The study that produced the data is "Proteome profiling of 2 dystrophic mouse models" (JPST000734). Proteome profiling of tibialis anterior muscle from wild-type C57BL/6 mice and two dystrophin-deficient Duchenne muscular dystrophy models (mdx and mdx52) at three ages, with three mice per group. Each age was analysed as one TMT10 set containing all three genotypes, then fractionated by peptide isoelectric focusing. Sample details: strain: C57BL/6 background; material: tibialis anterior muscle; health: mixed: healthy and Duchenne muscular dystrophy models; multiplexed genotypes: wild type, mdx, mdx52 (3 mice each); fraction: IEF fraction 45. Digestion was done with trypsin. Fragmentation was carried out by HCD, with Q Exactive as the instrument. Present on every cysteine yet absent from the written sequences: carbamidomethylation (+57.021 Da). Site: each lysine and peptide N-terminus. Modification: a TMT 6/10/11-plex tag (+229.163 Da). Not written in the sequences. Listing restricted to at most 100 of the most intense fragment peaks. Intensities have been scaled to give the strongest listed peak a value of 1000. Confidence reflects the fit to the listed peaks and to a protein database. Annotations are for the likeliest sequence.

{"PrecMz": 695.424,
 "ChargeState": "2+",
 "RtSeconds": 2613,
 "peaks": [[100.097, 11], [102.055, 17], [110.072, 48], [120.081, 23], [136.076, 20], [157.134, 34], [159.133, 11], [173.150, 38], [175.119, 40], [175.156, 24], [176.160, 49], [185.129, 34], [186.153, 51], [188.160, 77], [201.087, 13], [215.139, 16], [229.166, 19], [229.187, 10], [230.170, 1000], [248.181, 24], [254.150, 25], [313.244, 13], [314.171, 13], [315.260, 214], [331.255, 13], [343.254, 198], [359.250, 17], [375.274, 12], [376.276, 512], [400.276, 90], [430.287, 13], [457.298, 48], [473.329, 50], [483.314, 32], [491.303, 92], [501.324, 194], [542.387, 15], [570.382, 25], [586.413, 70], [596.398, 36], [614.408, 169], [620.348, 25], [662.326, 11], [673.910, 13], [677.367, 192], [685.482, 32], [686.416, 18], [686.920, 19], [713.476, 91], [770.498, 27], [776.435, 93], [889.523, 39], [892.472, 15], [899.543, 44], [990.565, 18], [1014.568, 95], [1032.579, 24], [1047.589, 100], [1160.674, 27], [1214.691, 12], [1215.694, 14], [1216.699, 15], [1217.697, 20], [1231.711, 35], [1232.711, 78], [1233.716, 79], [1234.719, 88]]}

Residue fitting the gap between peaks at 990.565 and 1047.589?
The separation is 57.024, consistent with glycine (G) at residue mass 57.021.

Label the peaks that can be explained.
376.276 [y1 +K] | 491.303 [y2 +D] | 620.348 [y3 +E] | 677.367 [y4 +G] | 776.435 [y5 +V] | 889.523 [y6 +L] | 990.565 [y7 +T] | 1047.589 [y8 +G] | 343.254 [b1 +I] | 400.276 [b2 +G] | 501.324 [b3 +T] | 614.408 [b4 +L] | 713.476 [b5 +V] | 770.498 [b6 +G] | 899.543 [b7 +E] | 1014.568 [b8 +D] | 359.250 [y1-NH3] | 483.314 [b3-H2O] | 596.398 [b4-H2O] | 315.260 [a1] | 473.329 [a3] | 586.413 [a4] | 685.482 [a5] | 686.416 [precursor-H2O^2+] | 215.139 [internal-TL] | 102.055 [imm. E] | 230.170 [tag ion] | 686.920 [precursor-H2O^2+ iso1]

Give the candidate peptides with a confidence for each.
1. IGTLVGEDK | firm

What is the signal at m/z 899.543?
The signal at m/z 899.543 corresponds to b7, namely the first 7 residues (IGTLVGE), charge 1+.

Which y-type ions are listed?
y1, y2, y3, y4, y5, y6, y7 and y8.

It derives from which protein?
NADH dehydrogenase [ubiquinone] 1 alpha subcomplex subunit 12 (Ndufa12, Q7TMF3), residues 35 to 43.